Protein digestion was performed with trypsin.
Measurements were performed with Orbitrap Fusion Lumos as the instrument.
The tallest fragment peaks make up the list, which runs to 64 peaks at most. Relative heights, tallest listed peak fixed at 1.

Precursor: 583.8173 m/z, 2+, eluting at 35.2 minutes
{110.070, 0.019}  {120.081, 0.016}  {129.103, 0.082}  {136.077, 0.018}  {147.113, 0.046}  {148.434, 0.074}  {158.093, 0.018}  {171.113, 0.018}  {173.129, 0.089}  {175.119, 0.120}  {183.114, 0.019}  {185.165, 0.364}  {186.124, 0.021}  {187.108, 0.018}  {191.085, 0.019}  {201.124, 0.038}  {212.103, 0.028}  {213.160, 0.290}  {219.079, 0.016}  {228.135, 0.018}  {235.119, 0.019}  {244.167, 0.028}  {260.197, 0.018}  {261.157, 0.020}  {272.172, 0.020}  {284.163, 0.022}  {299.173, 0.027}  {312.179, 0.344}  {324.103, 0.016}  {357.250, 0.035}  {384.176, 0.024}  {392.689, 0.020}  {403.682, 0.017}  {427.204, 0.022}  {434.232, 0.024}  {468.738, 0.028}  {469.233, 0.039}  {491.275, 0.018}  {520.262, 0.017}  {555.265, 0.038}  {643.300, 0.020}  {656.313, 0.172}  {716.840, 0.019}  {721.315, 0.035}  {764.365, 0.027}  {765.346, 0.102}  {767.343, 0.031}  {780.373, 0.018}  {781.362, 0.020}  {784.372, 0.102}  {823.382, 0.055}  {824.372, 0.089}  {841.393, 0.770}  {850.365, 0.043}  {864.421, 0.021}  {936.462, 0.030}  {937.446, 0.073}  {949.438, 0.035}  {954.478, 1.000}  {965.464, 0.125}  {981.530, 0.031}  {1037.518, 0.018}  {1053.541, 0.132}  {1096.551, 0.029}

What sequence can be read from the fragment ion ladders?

Converting the precursor at m/z 583.8173 (2+) to neutral mass gives 1165.620 Da.

From the C-terminus, the y series, with water plus one proton (19.018) as its origin:
y1 175.119: +156.101 = R
y2 312.179: +137.060 = H
y3 427.204: +115.025 = D
y4 555.265: +128.061 = Q
y5 656.313: +101.048 = T
y6 784.372: +128.059 = Q
y7 841.393: +57.021 = G
y8 954.478: +113.085 = L/I
y9 1053.541: +99.063 = V
Subtracting the last y ion from MH+: 113.09 = L/I

Record: peptide IVLGQTQDHR, matched; mass 1165.620 Da, calculated. These steps cannot tell L from I.

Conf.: 0.99
Identified fragments:
- 175.12: y1
- 312.18: y2
- 427.20: y3
- 555.27: y4
- 656.31: y5
- 784.37: y6
- 392.69: y6 2+
- 841.39: y7
- 954.48: y8
- 1053.54: y9
- 213.16: b2
- 158.09: y1-NH3
- 767.34: y6-NH3
- 384.18: y6-NH3 2+
- 823.38: y7-H2O
- 824.37: y7-NH3
- 936.46: y8-H2O
- 937.45: y8-NH3
- 468.74: y8-H2O 2+
- 469.23: y8-NH3 2+
- 185.17: a2
- 171.11: LG internal
- 299.17: LGQ internal
- 110.07: imm(H)